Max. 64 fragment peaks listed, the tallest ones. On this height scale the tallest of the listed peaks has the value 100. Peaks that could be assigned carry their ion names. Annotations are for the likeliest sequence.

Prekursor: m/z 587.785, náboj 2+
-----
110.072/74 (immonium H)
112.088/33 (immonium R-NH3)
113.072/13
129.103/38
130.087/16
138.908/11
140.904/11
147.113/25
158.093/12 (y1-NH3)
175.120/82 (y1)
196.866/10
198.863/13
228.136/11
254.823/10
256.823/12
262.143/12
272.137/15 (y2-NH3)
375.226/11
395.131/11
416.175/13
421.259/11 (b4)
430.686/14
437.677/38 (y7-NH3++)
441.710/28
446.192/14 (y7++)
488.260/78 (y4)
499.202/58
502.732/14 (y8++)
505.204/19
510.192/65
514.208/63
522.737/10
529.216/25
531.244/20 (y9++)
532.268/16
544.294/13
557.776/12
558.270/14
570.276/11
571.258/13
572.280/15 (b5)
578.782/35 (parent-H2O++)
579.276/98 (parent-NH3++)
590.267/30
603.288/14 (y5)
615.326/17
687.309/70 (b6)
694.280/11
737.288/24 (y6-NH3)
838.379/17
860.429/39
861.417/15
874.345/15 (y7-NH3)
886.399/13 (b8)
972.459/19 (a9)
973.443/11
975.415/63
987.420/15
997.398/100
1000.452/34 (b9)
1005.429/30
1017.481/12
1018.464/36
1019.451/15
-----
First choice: LGIHEDAQNR plus a sodium ion in place of a proton (+21.982 Da), site not determined [0.90]
Protein: Heat shock protein 90 homolog (HSP90, P46598); Position in protein: 424-433; Taxon: Candida albicans; Observed mass: 1173.555 Da

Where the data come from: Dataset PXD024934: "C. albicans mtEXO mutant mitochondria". The sample originates from Candida albicans. Experimental condition: material: isolated mitochondria; extract: FASP trypsin digest. The sample was digested using trypsin. Spectra were acquired by HCD fragmentation; the instrument was LTQ Orbitrap Elite.